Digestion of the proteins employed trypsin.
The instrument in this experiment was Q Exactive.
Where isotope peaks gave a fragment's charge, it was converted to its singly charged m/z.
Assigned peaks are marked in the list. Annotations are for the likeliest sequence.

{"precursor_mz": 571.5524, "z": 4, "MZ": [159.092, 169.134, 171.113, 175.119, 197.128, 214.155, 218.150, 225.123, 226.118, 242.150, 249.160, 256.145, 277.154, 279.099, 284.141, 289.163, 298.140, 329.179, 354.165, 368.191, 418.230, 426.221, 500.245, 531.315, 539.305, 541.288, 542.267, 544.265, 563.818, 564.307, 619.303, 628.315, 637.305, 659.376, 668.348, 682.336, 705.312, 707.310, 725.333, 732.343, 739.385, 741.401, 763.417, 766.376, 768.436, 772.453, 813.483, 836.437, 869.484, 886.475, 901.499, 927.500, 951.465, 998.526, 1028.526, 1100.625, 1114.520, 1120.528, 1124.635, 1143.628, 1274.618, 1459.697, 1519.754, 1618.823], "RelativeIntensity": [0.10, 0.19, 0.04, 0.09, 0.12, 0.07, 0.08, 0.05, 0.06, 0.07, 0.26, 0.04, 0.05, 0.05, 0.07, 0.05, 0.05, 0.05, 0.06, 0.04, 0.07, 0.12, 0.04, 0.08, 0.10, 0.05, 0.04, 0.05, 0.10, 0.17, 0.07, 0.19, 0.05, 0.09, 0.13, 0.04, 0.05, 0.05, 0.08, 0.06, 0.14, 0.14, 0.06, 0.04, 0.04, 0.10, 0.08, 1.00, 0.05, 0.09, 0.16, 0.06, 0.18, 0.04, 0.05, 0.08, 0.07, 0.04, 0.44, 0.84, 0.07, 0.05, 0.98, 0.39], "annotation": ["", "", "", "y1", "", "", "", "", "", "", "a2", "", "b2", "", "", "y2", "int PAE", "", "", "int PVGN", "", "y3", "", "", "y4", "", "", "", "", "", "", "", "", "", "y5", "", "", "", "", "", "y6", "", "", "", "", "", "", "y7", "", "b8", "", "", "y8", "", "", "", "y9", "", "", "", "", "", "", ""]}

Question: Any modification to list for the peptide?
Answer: No, nothing to report.

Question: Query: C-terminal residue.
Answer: That is arginine (R).

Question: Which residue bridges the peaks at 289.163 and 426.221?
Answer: Peak-to-peak difference 137.058; matches histidine (H), residue mass 137.059.

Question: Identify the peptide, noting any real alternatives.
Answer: YINKPVGNLGLYDPAEIHNR [99%]

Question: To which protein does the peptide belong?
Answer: Protein cornichon homolog 4 (NEMVEDRAFT_v1g167432, A7S7M4), residues 86 to 105.